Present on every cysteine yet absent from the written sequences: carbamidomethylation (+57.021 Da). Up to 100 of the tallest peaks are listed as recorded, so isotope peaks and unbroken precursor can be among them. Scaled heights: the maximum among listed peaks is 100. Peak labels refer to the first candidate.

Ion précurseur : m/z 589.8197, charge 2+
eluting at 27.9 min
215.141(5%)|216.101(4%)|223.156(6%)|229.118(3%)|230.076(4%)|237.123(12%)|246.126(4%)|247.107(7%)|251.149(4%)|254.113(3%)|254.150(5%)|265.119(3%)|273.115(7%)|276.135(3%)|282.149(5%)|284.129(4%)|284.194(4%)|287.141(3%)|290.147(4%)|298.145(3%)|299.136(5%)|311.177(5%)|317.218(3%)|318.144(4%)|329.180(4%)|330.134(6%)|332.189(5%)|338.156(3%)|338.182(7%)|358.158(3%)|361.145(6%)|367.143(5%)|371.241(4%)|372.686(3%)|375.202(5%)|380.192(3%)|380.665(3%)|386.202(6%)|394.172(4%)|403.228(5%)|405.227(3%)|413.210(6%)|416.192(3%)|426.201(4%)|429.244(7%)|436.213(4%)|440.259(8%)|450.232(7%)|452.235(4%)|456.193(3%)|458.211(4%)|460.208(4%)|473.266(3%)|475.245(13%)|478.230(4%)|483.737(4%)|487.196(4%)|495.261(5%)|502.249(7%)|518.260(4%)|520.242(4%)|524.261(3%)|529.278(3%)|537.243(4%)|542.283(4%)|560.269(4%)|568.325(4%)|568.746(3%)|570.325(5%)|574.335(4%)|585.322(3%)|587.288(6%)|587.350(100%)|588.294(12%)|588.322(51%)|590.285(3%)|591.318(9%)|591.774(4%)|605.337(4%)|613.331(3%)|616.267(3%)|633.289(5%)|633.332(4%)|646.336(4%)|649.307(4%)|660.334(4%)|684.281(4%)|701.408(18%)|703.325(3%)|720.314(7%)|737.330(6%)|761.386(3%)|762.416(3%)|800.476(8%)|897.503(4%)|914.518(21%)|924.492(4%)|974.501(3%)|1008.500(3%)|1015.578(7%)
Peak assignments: 237.123 [a2]; 247.107 [b2-H2O]; 265.119 [b2]; 338.182 [y2]; 361.145 [b3-H2O]; 450.232 [a4]; 458.211 [y3-NH3]; 475.245 [y3]; 478.230 [b4]; 701.408 [y5]; 800.476 [y6]; 897.503 [y7-NH3]; 914.518 [y7]; 1015.578 [y8]
Proposed sequence: YTNVILHYR
Assignment confidence: 0.99
Mods: none
Elemental formula: C55H83N15O14
Monoisotopic mass: 1177.6244 Da
Error: +0.4 ppm
Share of listed intensity explained: 19%
Cleavages seen: 6 of 8
Neutral mass: 1177.625 Da
Residues the ladder does not order: Y8-R9

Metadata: The sample was taken from Arabidopsis thaliana. Sample details: extract: IgG bead affinity purification, in-gel tryptic digest. Protease: trypsin. The experiment used maXis as its mass spectrometer.